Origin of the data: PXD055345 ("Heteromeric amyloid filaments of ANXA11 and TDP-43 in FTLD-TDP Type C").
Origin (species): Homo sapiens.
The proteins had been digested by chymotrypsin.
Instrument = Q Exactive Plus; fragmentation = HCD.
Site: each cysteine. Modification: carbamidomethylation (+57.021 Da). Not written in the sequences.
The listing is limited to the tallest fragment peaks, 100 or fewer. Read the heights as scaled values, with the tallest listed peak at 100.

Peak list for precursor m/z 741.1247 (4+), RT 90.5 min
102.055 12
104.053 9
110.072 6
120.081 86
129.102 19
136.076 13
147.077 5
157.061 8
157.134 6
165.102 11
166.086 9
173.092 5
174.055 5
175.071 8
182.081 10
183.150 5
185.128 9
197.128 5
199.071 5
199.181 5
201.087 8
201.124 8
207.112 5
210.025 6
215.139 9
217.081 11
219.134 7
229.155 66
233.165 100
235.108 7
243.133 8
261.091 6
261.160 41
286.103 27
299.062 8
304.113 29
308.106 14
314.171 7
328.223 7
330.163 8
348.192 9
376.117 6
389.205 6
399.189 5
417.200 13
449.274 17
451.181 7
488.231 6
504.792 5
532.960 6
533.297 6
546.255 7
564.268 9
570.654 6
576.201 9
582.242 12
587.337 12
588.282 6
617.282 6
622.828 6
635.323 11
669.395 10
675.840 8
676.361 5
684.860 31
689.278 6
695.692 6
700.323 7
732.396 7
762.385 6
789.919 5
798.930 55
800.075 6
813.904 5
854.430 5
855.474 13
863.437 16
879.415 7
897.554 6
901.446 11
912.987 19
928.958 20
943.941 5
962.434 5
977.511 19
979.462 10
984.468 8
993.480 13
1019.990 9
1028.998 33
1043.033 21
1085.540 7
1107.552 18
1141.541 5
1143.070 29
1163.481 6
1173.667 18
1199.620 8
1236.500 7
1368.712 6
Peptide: IFSSEIAEMEDIPSRTEEPSEKKVPL
Confidence: 99%
Other possibilities: none
Modifications: none; Chemical formula: C129H209N31O46S; Theoretical neutral mass: 2960.4689 Da; Precursor error: +0.3 ppm; Matched intensity: 64%; Cleavages seen: 13 of 25; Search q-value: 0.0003; From protein: Unconventional myosin-Va (MYO5A, Q9Y4I1); Species: Homo sapiens
Matched peaks: 229.155: y2; 328.223: y3; 897.554: y8; 449.274: y8^2; 798.930: y14^2; 532.960: y14^3; 855.474: y15^2; 570.654: y15^3; 912.987: y16^2; 977.511: y17^2; 1043.033: y18^2; 695.692: y18^3; 1107.552: y19^2; 1143.070: y20^2; 762.385: y20^3; 1199.620: y21^2; 800.075: y21^3; 261.160: b2; 348.192: b3; 564.268: b5; 504.792: y9-18^2; 789.919: y14-18^2; 546.255: b5-18; 233.165: a2; 147.077: internal SS-28; 157.061: internal SS-18; 157.134: internal IA-28; 173.092: internal AE-28; 175.071: internal SS; 185.128: internal IA; 197.128: internal VP; 199.071: internal SE-18; 201.087: internal AE; 207.112: internal FS-28; 215.139: internal EI-28; 217.081: internal SE; 235.108: internal FS; 243.133: internal EI; 261.091: internal EM; 286.103: internal SSE-18; 304.113: internal SSE; 314.171: internal EIA; 376.117: internal MED; 417.200: internal SSEI; 451.181: internal FSSE; 669.395: internal PSEKKV; 700.323: internal PSRTEE; 102.055: E immonium; 104.053: M immonium; 120.081: F immonium; 533.297: y14^3 13C